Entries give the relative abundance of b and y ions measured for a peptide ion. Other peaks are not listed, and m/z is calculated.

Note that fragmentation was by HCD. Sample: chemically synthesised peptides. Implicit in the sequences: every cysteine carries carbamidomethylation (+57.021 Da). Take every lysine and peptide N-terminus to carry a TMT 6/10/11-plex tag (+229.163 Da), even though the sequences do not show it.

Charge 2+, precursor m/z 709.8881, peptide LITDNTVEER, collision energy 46
- 175.119:10000 [y1]
- 304.162:6299 [y2]
- 343.254:8901 [b1]
- 433.204:500 [y3]
- 456.338:3999 [b2]
- 482.223:200 [y8++]
- 532.273:700 [y4]
- 557.386:1500 [b3]
- 633.320:600 [y5]
- 672.413:5898 [b4]
- 747.363:2600 [y6]
- 786.456:3000 [b5]
- 862.390:300 [y7]
- 887.504:700 [b6]
- 963.438:300 [y8]
- 1076.522:200 [y9]

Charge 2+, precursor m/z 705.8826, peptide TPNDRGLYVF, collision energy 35
- 166.086:1600 [y1]
- 265.155:1700 [y2]
- 331.218:10000 [b1]
- 407.224:2800 [b5++]
- 428.218:400 [y3]
- 435.735:800 [b6++]
- 492.277:1400 [b7++]
- 542.314:800 [b3]
- 573.809:5400 [b8++]
- 623.343:3101 [b9++]
- 657.341:4099 [b4]
- 754.425:4500 [y6]
- 869.452:400 [y7]
- 870.463:300 [b6]
- 1080.547:5898 [y9]
- 1146.610:500 [b8]

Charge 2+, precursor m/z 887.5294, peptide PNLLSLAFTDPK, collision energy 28
- 376.276:400 [y1]
- 441.266:200 [b2]
- 473.328:10000 [y2]
- 554.350:300 [b3]
- 588.355:200 [y3]
- 667.434:600 [b4]
- 689.403:100 [y4]
- 754.466:400 [b5]
- 836.472:200 [y5]
- 867.550:600 [b6]
- 907.509:300 [y6]
- 938.587:400 [b7]
- 1085.656:300 [b8]
- 1107.625:200 [y8]
- 1186.703:200 [b9]
- 1301.730:2900 [b10]

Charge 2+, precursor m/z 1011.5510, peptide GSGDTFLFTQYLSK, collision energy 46
- 287.192:1899 [b1]
- 374.224:1500 [b2]
- 376.276:2600 [y1]
- 431.245:1000 [b3]
- 463.308:3101 [y2]
- 546.272:10000 [b4]
- 576.392:1100 [y3]
- 647.320:4199 [b5]
- 739.455:800 [y4]
- 794.388:4299 [b6]
- 867.514:100 [y5]
- 907.472:2000 [b7]
- 968.561:200 [y6]
- 1054.541:600 [b8]
- 1115.630:100 [y7]
- 1155.588:200 [b9]

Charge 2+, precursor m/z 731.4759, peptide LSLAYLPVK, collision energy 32
- 343.254:2500 [b1]
- 376.276:2800 [y1]
- 430.286:2100 [b2]
- 475.344:200 [y2]
- 543.370:2200 [b3]
- 572.397:10000 [y3]
- 614.407:3799 [b4]
- 685.481:2300 [y4]
- 777.471:4500 [b5]
- 848.544:2200 [y5]
- 890.555:5200 [b6]
- 919.581:1899 [y6]
- 987.608:100 [b7]
- 1032.666:700 [y7]
- 1086.676:600 [b8]
- 1119.698:1700 [y8]

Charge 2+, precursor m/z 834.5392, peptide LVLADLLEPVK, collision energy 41
- 343.254:7402 [b1]
- 376.276:8101 [y1]
- 442.323:6201 [b2]
- 475.344:800 [y2]
- 555.407:4199 [b3]
- 572.397:10000 [y3]
- 626.444:1200 [b4]
- 701.440:1500 [y4]
- 741.471:7300 [b5]
- 814.524:700 [y5]
- 854.555:2400 [b6]
- 927.608:1100 [y6]
- 967.639:1300 [b7]
- 1042.635:600 [y7]
- 1096.682:1801 [b8]
- 1113.672:400 [y8]

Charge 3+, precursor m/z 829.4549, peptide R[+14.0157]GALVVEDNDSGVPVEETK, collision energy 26
- 376.276:400 [y1]
- 466.269:6401 [y6++]
- 477.323:700 [y2]
- 484.808:200 [b7++]
- 515.803:200 [y7++]
- 542.322:1200 [b8++]
- 599.343:400 [b9++]
- 606.366:1000 [y3]
- 656.857:1899 [b10++]
- 700.373:1000 [b11++]
- 728.883:5098 [b12++]
- 735.409:1700 [y4]
- 778.418:10000 [b13++]
- 826.944:300 [b14++]
- 834.477:400 [y5]
- 839.566:100 [b6]
- 876.478:500 [b15++]
- 931.530:9399 [y6]
- 940.999:300 [b16++]
- 968.609:100 [b7]
- 1005.521:200 [b17++]
- 1030.598:200 [y7]
- 1083.636:200 [b8]
- 1087.620:300 [y8]
- 1174.652:200 [y9]
- 1197.679:100 [b9]
- 1403.722:200 [y11]
- 1456.759:300 [b12]
- 1555.828:1700 [b13]

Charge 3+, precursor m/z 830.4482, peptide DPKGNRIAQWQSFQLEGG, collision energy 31
- 133.061:698 [y2]
- 262.103:931 [y3]
- 345.197:7212 [b1]
- 375.187:1163 [y4]
- 503.246:465 [y5]
- 563.840:465 [b6++]
- 655.901:698 [b8++]
- 719.930:2094 [b9++]
- 812.970:2094 [b10++]
- 876.999:4651 [b11++]
- 920.515:4188 [b12++]
- 994.049:5815 [b13++]
- 1058.079:10000 [b14++]
- 1073.074:2094 [y17++]
- 1114.621:1861 [b15++]

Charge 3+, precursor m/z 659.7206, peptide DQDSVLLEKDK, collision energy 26
- 345.197:1840 [b1]
- 376.276:6895 [y1]
- 424.784:4368 [y3++]
- 473.256:345 [b2]
- 489.305:1494 [y4++]
- 491.303:1035 [y2]
- 545.847:1954 [y5++]
- 588.283:5747 [b3]
- 602.389:1494 [y6++]
- 651.924:690 [y7++]
- 675.315:575 [b4]
- 695.440:8506 [y8++]
- 743.930:1954 [b9++]
- 752.953:1609 [y9++]
- 774.383:1265 [b5]
- 801.443:10000 [b10++]
- 816.982:2413 [y10++]
- 848.561:460 [y3]
- 887.467:1494 [b6]
- 977.603:690 [y4]
- 1000.551:575 [b7]
- 1090.687:460 [y5]
- 1129.594:1265 [b8]

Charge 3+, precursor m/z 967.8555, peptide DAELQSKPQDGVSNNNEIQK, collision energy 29
- 345.197:1899 [b1]
- 376.276:2100 [y1]
- 416.234:700 [b2]
- 504.334:2300 [y2]
- 545.277:1801 [b3]
- 615.858:4500 [b7++]
- 617.418:1700 [y3]
- 658.361:1100 [b4]
- 664.385:200 [b8++]
- 728.414:1000 [b9++]
- 746.461:700 [y4]
- 785.927:10000 [b10++]
- 786.419:6499 [b5]
- 814.438:1300 [b11++]
- 836.429:1100 [y13++]
- 860.504:900 [y5]
- 863.972:2000 [b12++]
- 873.452:700 [b6]
- 907.488:600 [b13++]
- 964.510:600 [b14++]
- 974.547:700 [y6]
- 1015.058:500 [y14++]
- 1021.531:600 [b15++]
- 1058.574:1000 [y15++]
- 1078.553:600 [b16++]
- 1088.590:700 [y7]
- 1122.603:500 [y16++]
- 1143.074:1300 [b17++]
- 1175.622:2100 [y8]
- 1179.145:800 [y17++]
- 1199.616:700 [b18++]
- 1230.709:1400 [b7]
- 1243.666:300 [y18++]
- 1263.646:500 [b19++]
- 1274.690:200 [y9]
- 1279.185:1000 [y19++]
- 1331.712:4700 [y10]
- 1446.739:500 [y11]
- 1455.821:100 [b9]
- 1570.848:600 [b10]
- 1574.797:100 [y12]
- 1671.850:2100 [y13]
- 1726.938:100 [b12]

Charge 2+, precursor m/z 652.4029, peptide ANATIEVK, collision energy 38
- 301.207:7700 [b1]
- 376.276:10000 [y1]
- 415.250:7100 [b2]
- 475.344:8999 [y2]
- 486.287:5898 [b3]
- 587.335:9302 [b4]
- 604.387:7402 [y3]
- 700.419:5298 [b5]
- 717.471:4399 [y4]
- 818.518:4900 [y5]
- 829.462:9800 [b6]
- 889.556:2400 [y6]
- 928.530:4500 [b7]
- 1003.599:3401 [y7]

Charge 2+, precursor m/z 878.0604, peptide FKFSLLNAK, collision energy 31
- 376.276:10000 [y1]
- 377.239:1400 [b1]
- 447.313:3601 [y2]
- 561.356:5498 [y3]
- 654.908:1400 [b7++]
- 674.440:3201 [y4]
- 689.945:3000 [y8++]
- 690.426:2400 [b8++]
- 734.497:4500 [b2]
- 787.524:1300 [y5]
- 874.556:3601 [y6]
- 881.565:1899 [b3]
- 968.597:1500 [b4]
- 1021.624:4299 [y7]
- 1081.681:3601 [b5]
- 1194.765:4099 [b6]
- 1308.808:3501 [b7]
- 1378.882:2400 [y8]
- 1379.845:4399 [b8]